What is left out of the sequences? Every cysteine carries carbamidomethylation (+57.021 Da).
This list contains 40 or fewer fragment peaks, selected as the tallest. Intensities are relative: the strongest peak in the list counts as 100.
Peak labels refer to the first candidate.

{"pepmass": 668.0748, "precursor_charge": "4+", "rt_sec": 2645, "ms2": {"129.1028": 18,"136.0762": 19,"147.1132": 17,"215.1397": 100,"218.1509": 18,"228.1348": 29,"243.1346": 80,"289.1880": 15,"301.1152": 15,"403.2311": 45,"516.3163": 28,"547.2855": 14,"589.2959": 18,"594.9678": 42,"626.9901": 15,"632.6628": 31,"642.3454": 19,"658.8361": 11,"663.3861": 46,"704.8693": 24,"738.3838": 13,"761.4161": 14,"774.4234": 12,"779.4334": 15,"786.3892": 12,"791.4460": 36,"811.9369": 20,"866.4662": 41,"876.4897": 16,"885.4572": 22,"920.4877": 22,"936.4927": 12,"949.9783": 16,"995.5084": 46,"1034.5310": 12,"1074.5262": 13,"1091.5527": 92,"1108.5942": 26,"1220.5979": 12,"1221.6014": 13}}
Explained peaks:
704.8693  y11(2+)
761.4161  y12(2+)
811.9369  y13(2+)
885.4572  y14(2+)
949.9783  y15(2+)
243.1346  b2
215.1397  a2
301.1152  int. ENG
Best candidate: LENGEDLEM(+15.99)TIQLREEIAEQHR
How sure: 90%
Elemental formula: C110H181N33O42S | Calculated mass: 2668.2763 Da | Mass error: -2.3 ppm | Share of listed intensity explained: 27% | Backbone bonds with an ion: 6 of 21 | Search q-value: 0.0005 | Residues the ladder does not order: L1-E2, N3-L7, Q12-R22
Likely also present: AGVLESSFVAEVK, charge 2, m/z 668.36; its peaks: y1 147.1132, b3 228.1348, y7 779.4334, y8 866.4662, y9 995.5084, y10 1108.5942

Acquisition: The protease used was trypsin. Instrument and fragmentation method: Orbitrap Fusion Lumos, HCD.